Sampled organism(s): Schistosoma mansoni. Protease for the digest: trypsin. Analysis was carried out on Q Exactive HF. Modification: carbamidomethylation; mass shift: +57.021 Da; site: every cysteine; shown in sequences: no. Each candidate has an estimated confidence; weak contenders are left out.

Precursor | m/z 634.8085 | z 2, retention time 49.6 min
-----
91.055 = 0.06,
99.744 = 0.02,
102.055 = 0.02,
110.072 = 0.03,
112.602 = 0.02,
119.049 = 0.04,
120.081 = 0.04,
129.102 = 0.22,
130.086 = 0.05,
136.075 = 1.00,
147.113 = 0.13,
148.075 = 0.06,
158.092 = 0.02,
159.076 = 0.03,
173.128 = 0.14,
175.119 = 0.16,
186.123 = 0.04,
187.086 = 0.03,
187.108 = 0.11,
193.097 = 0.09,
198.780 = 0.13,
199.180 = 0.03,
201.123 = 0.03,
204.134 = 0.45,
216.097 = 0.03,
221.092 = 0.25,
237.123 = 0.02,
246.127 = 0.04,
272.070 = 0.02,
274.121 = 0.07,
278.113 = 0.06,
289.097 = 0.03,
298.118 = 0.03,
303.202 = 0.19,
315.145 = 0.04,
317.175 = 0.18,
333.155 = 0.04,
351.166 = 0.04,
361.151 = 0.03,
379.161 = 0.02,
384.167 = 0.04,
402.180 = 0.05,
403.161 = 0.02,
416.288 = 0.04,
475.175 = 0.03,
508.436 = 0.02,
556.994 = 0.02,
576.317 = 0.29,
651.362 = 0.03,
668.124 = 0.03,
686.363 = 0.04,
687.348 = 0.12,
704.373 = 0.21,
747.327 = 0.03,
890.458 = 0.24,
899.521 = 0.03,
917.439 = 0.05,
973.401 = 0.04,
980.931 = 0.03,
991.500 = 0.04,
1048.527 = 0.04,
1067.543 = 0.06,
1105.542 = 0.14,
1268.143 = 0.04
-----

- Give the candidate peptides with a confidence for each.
  YGGTWQCIVGK
How sure: very high
Competing matches: none found

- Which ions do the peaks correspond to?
  136.075,imm. Y
204.134,y2
576.317,y5
221.092,b2
890.458,y7
129.102,y1-H2O
704.373,y6
303.202,y3
1105.542,y10
147.113,y1
687.348,y6-NH3
187.108,y2-NH3
193.097,a2
274.121,internal-CI
278.113,b3
130.086,y1-NH3
402.180,internal-QCI
246.127,internal-CI-CO
315.145,internal-WQ
186.123,y2-H2O
351.166,a4
991.500,y8
416.288,y4
1048.527,y9
159.076,internal-GT
475.175,internal-WQC
289.097,internal-QC
216.097,internal-GGT
361.151,b4-H2O
379.161,b4